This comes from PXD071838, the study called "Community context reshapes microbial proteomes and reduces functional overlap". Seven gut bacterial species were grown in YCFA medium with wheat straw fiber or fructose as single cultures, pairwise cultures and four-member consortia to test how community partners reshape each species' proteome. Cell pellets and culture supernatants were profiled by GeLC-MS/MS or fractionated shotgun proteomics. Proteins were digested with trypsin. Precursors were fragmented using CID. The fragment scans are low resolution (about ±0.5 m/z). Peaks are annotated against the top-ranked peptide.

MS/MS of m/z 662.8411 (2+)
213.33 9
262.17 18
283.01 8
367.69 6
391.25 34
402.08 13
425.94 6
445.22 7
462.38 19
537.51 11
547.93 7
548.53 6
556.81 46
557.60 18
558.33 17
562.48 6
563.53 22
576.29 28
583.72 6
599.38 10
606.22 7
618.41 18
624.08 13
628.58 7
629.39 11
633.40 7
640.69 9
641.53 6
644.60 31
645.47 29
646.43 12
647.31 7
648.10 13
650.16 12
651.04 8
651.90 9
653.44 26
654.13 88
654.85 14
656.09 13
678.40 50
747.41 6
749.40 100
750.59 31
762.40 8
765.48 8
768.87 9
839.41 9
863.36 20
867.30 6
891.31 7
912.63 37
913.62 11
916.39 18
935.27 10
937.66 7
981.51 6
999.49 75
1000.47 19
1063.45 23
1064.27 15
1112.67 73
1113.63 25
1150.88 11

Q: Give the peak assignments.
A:
262.17,y2+ +SR
391.25,y3+ +E
462.38,y4+ +A
563.53,y5+ +T
678.40,y6+ +D
749.40,y7+ +A
912.63,y8+ +Y
999.49,y9+ +S
1112.67,y10+ +I
556.81,y10++
213.33,b2+ +IV
576.29,b5+ +ISY
762.40,b7+ +AD
863.36,b8+ +T
1063.45,b10+ +AE
445.22,y4-NH3+
981.51,y9-H2O+
547.93,y10-H2O++
558.33,b5-H2O+
629.39,b6-H2O+
916.39,b9-H2O+
654.13,precursor-H2O++
750.59,y7+ isotope
913.62,y8+ isotope
1000.47,y9+ isotope
1064.27,b10+ isotope
1113.63,y10+ isotope

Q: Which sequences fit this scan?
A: IVISYADTAESR, very high, 99%

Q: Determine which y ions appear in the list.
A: y2, y3, y4, y5, y6, y7, y8, y9 and y10.

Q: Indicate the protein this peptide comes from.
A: Histidine biosynthesis bifunctional protein HisIE (hisI, A0A1M5ZGB8, Butyrivibrio fibrisolvens), residues 123 to 134.

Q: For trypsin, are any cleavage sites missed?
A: No, none.

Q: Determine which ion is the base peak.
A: m/z: 749.40 | Ion: y7+ | Description: the last 7 residues (ADTAESR), charge 1+